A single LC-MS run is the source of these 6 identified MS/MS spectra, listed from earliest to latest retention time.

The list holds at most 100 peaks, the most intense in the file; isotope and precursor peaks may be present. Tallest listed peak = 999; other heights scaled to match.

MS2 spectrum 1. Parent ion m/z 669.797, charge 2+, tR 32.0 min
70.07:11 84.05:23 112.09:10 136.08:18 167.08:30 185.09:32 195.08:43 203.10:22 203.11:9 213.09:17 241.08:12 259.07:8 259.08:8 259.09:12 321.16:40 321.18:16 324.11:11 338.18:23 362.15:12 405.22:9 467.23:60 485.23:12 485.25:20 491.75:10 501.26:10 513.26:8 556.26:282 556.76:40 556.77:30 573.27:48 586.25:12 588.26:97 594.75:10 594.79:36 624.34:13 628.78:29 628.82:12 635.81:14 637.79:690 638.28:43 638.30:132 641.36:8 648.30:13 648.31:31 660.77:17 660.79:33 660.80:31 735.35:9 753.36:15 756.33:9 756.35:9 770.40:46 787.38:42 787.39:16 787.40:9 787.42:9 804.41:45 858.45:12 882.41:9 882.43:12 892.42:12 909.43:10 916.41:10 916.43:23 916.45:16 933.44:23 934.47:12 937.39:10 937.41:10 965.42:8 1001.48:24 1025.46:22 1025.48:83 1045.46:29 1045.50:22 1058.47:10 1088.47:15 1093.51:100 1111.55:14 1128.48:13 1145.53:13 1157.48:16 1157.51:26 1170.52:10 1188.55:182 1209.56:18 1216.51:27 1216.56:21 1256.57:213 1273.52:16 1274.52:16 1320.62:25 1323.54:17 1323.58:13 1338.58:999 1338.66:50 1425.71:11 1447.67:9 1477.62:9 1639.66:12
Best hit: EM(+15.99)EERFYRY 90%
PTMs: oxidation on M2; Species: Homo sapiens; Neutral mass: 1337.579 Da
Assignments: y2+ 338.18, y4+ 648.31, y5+ 804.41, y6+ 933.44, y6++ 467.23, y8+ 1209.56, b8+ 1157.51, y2-NH3+ 321.16, y5-NH3+ 787.39, y6-NH3+ 916.43, y7-NH3+ 1045.46, y8-CH4SO+ 1145.53, b2-CH4SO+ 213.09, b2-H2O+ 259.07, b7-CH4SO+ 937.41, b8-CH4SO+ 1093.51, precursor-CH4SO++ 637.79, precursor-H2O++ 660.79, precursor+ 1338.58, Imm-Y 136.08, precursor-CH4SO++ iso1 638.30

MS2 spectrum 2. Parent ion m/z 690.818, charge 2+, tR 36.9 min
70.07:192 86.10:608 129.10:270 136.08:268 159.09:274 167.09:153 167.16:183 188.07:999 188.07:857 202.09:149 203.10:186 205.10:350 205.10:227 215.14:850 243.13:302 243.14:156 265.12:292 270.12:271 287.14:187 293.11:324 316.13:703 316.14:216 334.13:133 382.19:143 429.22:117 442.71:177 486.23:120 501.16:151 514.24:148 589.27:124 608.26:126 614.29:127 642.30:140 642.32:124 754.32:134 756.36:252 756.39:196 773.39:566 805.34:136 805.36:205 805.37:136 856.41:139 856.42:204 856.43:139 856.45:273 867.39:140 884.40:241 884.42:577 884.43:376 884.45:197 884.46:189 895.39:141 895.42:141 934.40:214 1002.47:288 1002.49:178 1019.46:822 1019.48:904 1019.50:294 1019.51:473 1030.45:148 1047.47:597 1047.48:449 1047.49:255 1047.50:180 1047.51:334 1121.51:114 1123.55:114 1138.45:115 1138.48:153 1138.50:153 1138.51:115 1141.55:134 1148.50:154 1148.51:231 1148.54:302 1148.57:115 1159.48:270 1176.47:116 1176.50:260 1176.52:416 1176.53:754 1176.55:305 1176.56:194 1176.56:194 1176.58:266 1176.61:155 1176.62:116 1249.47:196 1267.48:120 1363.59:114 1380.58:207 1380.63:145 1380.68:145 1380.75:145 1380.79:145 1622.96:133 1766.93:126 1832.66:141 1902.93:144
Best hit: LENERNQYEW 99%
PTMs: none; Species: Homo sapiens; Neutral mass: 1379.621 Da
Assignments: y1+ 205.10, y2+ 334.13, y6+ 895.39, y8+ 1138.48, b2+ 243.13, b4+ 486.23, b5+ 642.32, b6+ 756.36, b7+ 884.42, b7++ 442.71, b8+ 1047.49, b9+ 1176.53, y2-H2O+ 316.13, b7-NH3+ 867.39, b8-NH3+ 1030.45, a2+ 215.14, a9+ 1148.54, int. NERN 514.24, Imm-L/I 86.10, Imm-W 159.09

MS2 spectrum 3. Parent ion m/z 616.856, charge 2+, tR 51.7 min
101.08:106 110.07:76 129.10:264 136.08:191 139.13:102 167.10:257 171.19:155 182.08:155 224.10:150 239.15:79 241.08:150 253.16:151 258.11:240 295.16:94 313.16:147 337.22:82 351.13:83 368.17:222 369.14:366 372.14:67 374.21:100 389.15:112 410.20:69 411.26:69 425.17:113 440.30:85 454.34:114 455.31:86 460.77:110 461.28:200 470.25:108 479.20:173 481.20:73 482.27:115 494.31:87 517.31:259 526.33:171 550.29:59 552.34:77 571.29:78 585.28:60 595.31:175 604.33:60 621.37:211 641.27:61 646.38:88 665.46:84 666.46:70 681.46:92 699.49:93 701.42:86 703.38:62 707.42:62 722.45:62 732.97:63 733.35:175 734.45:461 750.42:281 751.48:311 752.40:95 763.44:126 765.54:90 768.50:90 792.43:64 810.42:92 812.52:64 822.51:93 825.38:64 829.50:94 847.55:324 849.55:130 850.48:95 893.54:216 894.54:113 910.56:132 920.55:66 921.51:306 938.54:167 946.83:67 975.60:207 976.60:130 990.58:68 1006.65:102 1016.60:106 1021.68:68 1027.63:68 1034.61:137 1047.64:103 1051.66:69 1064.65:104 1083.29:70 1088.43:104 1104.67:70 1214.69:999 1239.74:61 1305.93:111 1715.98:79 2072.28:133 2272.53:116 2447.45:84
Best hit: QEQLLRVALY 99%
PTMs: none; Species: Homo sapiens; Neutral mass: 1231.697 Da
Assignments: y1+ 182.08, y2+ 295.16, y5+ 621.37, y6+ 734.45, y7+ 847.55, y8+ 975.60, b2+ 258.11, b8+ 938.54, b2-NH3+ 241.08, b3-NH3+ 369.14, b5-NH3+ 595.31, b6-H2O+ 750.42, b7-NH3+ 850.48, b8-NH3+ 921.51, b8-H2O++ 460.77, b9-NH3+ 1034.61, b9-H2O++ 517.31, int. LRVA 440.30, y8+ iso1 976.60

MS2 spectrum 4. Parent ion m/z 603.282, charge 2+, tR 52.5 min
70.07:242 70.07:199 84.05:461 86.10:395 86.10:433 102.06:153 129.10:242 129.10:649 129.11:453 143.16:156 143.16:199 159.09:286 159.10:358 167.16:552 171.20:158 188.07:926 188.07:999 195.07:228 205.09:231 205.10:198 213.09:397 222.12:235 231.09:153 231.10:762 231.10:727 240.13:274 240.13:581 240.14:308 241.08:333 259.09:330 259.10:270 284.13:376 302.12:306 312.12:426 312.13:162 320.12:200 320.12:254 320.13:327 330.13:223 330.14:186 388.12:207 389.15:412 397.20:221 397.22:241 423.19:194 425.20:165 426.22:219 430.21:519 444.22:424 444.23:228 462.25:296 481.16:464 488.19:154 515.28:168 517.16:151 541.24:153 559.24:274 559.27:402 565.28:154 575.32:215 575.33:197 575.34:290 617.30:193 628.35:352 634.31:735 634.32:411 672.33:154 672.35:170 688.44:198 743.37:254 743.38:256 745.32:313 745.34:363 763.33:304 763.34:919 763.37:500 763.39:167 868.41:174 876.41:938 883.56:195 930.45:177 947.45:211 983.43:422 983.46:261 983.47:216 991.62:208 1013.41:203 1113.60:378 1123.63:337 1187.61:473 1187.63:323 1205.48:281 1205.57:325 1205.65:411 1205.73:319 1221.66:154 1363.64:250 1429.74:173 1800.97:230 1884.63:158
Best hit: EEALEKWDW 99%
PTMs: none; Species: Homo sapiens; Neutral mass: 1204.549 Da
Assignments: y1+ 205.10, y2+ 320.12, y4+ 634.31, y5+ 763.34, y6+ 876.41, y7+ 947.45, b2+ 259.09, b3+ 330.13, y2-H2O+ 302.12, y3-H2O+ 488.19, y5-H2O+ 745.32, y6-NH3++ 430.21, y7-NH3+ 930.45, b2-H2O+ 241.08, b3-H2O+ 312.12, b4-H2O+ 425.20, b7-H2O+ 868.41, b8-H2O+ 983.46, a2+ 231.10, int. EKW 444.22, Imm-L/I 86.10, Imm-W 159.09

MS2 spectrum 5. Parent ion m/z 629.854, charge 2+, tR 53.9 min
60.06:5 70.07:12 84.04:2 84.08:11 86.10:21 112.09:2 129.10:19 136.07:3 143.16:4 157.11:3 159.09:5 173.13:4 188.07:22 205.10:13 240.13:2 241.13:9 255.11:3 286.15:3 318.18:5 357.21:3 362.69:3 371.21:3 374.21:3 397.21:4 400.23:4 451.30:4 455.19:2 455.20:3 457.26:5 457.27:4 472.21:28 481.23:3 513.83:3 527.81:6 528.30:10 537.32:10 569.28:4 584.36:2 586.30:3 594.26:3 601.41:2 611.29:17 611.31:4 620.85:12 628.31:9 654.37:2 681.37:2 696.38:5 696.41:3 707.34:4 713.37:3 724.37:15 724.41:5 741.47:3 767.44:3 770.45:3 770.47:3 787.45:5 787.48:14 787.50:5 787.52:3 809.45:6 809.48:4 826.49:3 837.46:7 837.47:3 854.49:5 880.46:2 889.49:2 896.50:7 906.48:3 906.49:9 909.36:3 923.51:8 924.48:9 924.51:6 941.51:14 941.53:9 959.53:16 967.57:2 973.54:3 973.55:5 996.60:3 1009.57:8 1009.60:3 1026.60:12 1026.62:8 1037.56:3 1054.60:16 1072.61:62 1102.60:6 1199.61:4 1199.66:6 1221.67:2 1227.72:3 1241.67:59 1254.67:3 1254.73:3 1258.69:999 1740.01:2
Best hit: READRLLSLW 90%
PTMs: none; Species: Homo sapiens; Neutral mass: 1257.693 Da
Assignments: y1+ 205.10, y2+ 318.18, y6+ 787.48, y8+ 973.54, y9+ 1102.60, b2+ 286.15, b4+ 472.21, b7+ 854.49, b8+ 941.51, b9+ 1054.60, y6-NH3+ 770.45, b4-NH3+ 455.19, b5-NH3+ 611.29, b6-NH3+ 724.37, b6-NH3++ 362.69, b7-NH3+ 837.46, b8-H2O+ 923.51, b8-NH3+ 924.48, b9-NH3+ 1037.56, a7+ 826.49, a9+ 1026.60, precursor-H2O++ 620.85, precursor+ 1258.69, Imm-E-H2O 84.04, Imm-L/I 86.10, Imm-R-NH3 112.09, Imm-W 159.09

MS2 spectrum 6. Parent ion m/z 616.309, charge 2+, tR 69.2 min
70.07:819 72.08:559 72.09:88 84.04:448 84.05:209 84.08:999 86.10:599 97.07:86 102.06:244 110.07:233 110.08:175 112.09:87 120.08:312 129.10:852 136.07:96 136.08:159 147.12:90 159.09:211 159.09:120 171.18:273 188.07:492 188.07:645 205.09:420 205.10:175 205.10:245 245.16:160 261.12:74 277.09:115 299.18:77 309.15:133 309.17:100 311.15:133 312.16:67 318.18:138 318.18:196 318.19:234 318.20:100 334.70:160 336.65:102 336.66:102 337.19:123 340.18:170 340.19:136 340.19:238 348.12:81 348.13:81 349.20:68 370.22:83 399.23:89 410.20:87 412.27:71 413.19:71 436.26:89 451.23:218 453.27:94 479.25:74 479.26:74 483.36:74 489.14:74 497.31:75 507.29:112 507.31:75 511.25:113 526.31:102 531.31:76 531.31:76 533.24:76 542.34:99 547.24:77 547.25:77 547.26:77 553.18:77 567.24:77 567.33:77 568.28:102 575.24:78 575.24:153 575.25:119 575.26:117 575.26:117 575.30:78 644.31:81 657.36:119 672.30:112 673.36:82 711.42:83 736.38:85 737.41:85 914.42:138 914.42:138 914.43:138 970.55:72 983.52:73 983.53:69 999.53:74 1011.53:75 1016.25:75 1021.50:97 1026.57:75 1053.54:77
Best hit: M(+15.99)EAGGLPLELW 99%
PTMs: oxidation on M1; Species: Homo sapiens; Neutral mass: 1230.603 Da
Assignments: y1+ 205.10, y2+ 318.18, y5+ 657.36, b2+ 277.09, b3+ 348.12, b6+ 575.25, b7+ 672.30, b9+ 914.43, a6+ 547.26, a7+ 644.31, Imm-P 70.07, Imm-E-H2O 84.04, Imm-L/I 86.10, Imm-E 102.06, Imm-W 159.09

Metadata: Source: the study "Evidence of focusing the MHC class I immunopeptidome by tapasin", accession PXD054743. The sample was sourced from Homo sapiens. Experimental condition: strain: LCL 721.220; material: B-lymphoblast cell line; genotype: HLA-B*44:02 with tapasin; extract: MHC class I immunoaffinity purified peptides, acid eluted; fraction: 5. The workflow contained no protease digestion step. Mass spectrometer used: TripleTOF 5600.